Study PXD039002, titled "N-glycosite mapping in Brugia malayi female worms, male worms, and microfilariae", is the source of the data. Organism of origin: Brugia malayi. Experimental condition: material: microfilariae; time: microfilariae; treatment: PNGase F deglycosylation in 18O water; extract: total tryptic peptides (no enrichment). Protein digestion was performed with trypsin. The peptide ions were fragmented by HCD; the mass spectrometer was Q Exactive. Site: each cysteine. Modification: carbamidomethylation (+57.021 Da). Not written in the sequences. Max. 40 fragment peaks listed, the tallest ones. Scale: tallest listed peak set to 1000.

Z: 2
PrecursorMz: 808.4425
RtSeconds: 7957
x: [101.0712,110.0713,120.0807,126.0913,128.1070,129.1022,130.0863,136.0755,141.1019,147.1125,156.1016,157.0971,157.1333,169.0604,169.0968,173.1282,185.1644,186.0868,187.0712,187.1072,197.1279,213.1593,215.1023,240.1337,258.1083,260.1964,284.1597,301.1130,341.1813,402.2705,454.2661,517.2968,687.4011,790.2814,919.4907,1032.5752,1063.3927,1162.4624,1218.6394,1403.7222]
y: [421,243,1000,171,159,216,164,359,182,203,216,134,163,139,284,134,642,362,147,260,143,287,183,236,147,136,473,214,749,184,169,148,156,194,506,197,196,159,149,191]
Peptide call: IVGQDAITMAVDAALK (99%)
PTMs: none; Elemental formula: C70H122N18O23S; Calculated mass: 1614.8651 Da; Explained intensity: 38%; From protein: Bm4305 (Bm4305, A0A0H5S564); Protein positions: 29-44; Observed mass: 1614.870 Da; Residues whose order the peaks leave open: I1-V2, G3-Q4, D5-A6, T8-M9, A10-V11
What each peak is:
101.0712 → imm(Q)
129.1022 → y1-H2O
130.0863 → y1-NH3
147.1125 → y1
185.1644 → a2
213.1593 → b2
258.1083 → internal DAA
260.1964 → y2
301.1130 → internal GQD
402.2705 → y4
517.2968 → y5
687.4011 → y7
919.4907 → y9
1032.5752 → y10
1218.6394 → y12
1403.7222 → y14